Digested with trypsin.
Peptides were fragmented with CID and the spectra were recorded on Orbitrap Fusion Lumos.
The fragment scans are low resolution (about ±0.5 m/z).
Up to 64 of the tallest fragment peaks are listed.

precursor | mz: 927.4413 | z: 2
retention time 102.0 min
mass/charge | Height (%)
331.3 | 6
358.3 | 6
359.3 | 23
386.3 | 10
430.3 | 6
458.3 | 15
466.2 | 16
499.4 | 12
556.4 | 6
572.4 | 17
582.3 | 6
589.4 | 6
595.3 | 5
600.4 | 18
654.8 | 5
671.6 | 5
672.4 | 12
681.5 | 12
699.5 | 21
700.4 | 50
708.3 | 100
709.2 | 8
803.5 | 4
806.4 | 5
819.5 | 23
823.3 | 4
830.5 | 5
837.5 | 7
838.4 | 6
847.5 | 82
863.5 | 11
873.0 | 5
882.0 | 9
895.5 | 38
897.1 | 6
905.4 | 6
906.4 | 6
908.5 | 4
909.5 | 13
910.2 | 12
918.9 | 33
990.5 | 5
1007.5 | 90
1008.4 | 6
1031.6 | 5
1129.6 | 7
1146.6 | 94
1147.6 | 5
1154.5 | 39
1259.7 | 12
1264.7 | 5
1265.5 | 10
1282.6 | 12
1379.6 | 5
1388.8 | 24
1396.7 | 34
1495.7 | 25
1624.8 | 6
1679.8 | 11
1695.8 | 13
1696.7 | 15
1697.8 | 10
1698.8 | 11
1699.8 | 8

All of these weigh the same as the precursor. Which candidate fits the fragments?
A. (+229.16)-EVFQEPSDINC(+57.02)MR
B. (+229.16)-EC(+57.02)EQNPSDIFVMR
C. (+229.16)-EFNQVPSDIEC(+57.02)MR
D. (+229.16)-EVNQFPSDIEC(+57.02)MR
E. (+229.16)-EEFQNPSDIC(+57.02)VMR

Answer: D ((+229.16)-EVNQFPSDIEC(+57.02)MR). Count of matched b and y ions: 8 for A, 3 for B, 14 for C, 20 for D and 3 for E.

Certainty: confident
Peaks accounted for: 331.3: a1; 359.3: b1; 430.3: a2; 458.3: b2; 466.2: y3; 572.4: b3; 595.3: y4; 672.4: a4; 700.4: b4; 708.3: y5; 709.2: y5 13C; 806.4: y6-NH3; 819.5: a5; 823.3: y6; 830.5: b5-NH3; 847.5: b5; 918.9: precursor-H2O++; 990.5: y8-NH3; 1007.5: y8; 1008.4: y8 13C; 1031.6: b7; 1129.6: b8-NH3; 1146.6: b8; 1147.6: b8 13C; 1154.5: y9; 1259.7: b9; 1264.7: y10-H2O; 1265.5: y10-NH3; 1282.6: y10; 1379.6: y11-NH3; 1388.8: b10; 1396.7: y11; 1495.7: y12; 1679.8: b12